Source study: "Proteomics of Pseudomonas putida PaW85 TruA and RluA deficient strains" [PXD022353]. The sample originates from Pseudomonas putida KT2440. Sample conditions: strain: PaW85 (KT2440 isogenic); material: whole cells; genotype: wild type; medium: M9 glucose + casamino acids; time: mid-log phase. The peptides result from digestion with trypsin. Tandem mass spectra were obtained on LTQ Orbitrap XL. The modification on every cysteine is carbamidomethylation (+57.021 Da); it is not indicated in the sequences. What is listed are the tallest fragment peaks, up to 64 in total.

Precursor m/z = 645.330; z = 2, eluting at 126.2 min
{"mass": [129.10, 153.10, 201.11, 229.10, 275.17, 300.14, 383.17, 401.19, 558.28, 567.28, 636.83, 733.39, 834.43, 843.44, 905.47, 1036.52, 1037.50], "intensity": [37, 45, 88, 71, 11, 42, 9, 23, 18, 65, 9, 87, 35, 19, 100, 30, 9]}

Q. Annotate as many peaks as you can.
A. 129.10 a2 | 201.11 int PM-CO | 229.10 int PM | 275.17 y3 | 300.14 int PMA | 401.19 int PMAT | 558.28 y11-H2O++ | 567.28 y11++ | 733.39 y7 | 834.43 y8 | 905.47 y9 | 1036.52 y10

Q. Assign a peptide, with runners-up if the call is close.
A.
1) GVPMATPVFDGAK (confidence 99%)

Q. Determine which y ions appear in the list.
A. y3, y7, y8, y9, y10 and y11.

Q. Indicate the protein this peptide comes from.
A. DNA-directed RNA polymerase subunit beta (rpoB, Q88QP2), residues 1194 to 1206.

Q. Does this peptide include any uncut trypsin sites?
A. Missed cleavages: none.

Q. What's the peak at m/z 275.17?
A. Peak m/z 275.17 -> y3: the last 3 residues (GAK), charge 1+.